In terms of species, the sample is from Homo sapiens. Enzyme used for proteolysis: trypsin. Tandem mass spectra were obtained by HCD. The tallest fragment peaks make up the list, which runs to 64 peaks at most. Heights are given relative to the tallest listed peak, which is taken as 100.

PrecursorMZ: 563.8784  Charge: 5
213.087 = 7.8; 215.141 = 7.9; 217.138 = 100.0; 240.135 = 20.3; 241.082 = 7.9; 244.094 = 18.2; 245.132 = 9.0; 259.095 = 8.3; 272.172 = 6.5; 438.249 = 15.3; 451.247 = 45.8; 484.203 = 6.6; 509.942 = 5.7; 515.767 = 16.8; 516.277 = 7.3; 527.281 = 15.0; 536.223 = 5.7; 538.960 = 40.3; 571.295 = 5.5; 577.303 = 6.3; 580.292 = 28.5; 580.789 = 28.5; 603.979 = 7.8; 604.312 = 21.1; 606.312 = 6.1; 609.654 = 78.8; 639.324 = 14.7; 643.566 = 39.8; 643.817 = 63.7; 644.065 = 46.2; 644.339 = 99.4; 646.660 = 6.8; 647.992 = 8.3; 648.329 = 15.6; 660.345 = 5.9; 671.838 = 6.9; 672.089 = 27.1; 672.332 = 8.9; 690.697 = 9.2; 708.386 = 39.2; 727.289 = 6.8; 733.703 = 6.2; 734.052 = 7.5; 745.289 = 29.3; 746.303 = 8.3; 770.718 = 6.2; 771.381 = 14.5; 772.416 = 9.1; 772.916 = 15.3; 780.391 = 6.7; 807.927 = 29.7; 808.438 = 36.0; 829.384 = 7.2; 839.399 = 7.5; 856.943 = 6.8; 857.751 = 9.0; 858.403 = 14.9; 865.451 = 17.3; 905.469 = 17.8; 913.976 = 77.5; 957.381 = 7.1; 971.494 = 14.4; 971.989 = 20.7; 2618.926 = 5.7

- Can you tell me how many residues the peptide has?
  24 residues.

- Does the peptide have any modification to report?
  No, there is none to report.

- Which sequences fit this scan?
  MLGGEEEKDPDAQKKEEERQEALR
Confidence: 0.99
Alternative assignments: -

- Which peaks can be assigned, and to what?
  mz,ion
217.138,a2
644.339,y10++
609.654,y15+++
913.976,y15++
451.247,y7++
538.960,y13+++
708.386,y11++
807.927,y13++
580.789,y9++ isotope
580.292,y9++
971.989,y16++ isotope
244.094,int. GGE
905.469,y15-NH3++
865.451,y14++
515.767,y8++
648.329,y16+++ isotope
772.916,y12++ isotope
971.494,y16++
690.697,y17+++
772.416,y12++
245.132,b2
857.751,y22+++
746.303,b7
259.095,int. EE
647.992,y16+++
241.082,int. EE-H2O
213.087,int. DP
856.943,y14-NH3++
577.303,y14+++
733.703,y18+++
571.295,y9-H2O++

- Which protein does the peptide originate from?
  Complexin-2 (CPLX2, Q6PUV4), residues 19 to 42.

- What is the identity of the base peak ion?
  m/z 217.138 is labelled a2, which refers to the first 2 residues (ML), charge 1+, minus CO.

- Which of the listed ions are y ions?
  y7, y8, y9, y10, y11, y12, y13, y14, y15, y16, y17, y18 and y22.